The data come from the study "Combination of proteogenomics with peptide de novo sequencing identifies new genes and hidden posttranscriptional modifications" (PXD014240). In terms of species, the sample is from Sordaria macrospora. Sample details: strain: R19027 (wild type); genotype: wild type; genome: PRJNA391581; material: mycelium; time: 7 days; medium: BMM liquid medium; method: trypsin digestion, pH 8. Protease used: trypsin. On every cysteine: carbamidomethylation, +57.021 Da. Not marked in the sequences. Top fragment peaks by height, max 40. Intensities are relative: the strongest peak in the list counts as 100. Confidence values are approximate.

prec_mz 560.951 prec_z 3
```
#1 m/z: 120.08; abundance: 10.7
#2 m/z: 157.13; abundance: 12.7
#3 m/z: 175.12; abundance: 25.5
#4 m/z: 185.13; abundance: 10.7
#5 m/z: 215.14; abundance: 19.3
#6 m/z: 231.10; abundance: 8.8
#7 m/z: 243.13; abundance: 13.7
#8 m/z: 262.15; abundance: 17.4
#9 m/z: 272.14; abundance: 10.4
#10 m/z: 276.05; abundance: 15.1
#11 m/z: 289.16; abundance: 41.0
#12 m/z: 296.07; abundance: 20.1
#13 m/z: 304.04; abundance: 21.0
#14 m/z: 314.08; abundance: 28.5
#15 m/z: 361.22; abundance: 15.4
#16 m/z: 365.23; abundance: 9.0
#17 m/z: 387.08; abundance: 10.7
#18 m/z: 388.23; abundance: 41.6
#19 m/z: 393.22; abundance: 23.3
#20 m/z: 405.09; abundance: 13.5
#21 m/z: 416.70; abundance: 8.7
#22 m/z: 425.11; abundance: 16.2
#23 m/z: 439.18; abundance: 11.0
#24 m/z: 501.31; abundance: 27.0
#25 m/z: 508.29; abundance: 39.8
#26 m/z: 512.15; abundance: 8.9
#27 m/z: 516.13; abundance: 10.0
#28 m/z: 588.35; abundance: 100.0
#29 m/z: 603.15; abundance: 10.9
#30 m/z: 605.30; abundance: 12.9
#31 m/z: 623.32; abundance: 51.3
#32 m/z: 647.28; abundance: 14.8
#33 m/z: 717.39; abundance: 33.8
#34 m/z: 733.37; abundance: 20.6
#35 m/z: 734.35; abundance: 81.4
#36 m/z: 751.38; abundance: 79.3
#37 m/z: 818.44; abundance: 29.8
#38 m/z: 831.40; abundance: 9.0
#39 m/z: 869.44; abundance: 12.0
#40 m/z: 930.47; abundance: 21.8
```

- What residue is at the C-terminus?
  Arginine, i.e. R.

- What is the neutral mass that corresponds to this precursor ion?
  Using (m/z − 1.00728) × 3, the mass is 1679.831 Da.

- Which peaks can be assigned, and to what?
  175.12,y1
262.15,y2
361.22,y3
508.29,y4
623.32,y5
751.38,y6
185.13,b2
393.22,b4
605.30,b6
734.35,b7
831.40,b8
930.47,b9
733.37,y6-H2O
157.13,a2
365.23,a4
439.18,internal-PDEP
120.08,imm F

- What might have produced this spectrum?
  LAAHPDEPVQDFVSR
Estimated confidence: 99%